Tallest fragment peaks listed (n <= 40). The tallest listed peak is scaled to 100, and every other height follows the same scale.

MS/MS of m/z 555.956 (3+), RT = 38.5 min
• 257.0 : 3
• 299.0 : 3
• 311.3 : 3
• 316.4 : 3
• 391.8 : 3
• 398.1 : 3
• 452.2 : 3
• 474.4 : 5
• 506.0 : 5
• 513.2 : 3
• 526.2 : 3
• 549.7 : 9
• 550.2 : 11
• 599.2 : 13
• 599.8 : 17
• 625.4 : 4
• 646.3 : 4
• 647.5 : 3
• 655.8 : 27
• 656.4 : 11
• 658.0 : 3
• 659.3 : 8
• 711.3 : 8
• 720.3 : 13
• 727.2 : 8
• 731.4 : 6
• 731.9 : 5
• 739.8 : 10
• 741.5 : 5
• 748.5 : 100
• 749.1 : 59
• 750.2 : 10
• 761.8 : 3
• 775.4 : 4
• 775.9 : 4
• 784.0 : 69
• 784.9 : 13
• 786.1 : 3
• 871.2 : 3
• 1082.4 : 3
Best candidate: VAGQLVSRDDTFTTR, confident, 99%
Modifications: none
Explained intensity: 55%
Backbone bonds with an ion: 7 of 14
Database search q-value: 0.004
Measured neutral mass: 1664.846 Da
Cleavage: one end was not made by the enzyme
Residues the ladder does not order: S7-D10, T11-R15
Interpreted peaks:
y13(2+): 748.5
y14(2+): 784.0
y11(2+): 655.8
y10(2+): 599.8
y12(2+): 720.3
y13-H2O(2+) or y13-NH3(2+): 739.8
y9(2+): 549.7
y12-NH3(2+) or y12-H2O(2+): 711.3
y5: 625.4
b5-NH3: 452.2

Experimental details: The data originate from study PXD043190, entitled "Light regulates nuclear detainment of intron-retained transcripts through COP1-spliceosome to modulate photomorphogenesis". Species: Arabidopsis thaliana. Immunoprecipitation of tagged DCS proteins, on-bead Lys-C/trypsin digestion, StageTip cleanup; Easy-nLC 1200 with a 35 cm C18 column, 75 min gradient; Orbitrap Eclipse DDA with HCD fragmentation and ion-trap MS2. The enzyme used for digestion was trypsin. The peptide ions were fragmented by HCD. Low-resolution MS/MS; allow 0.5 m/z on fragment masses.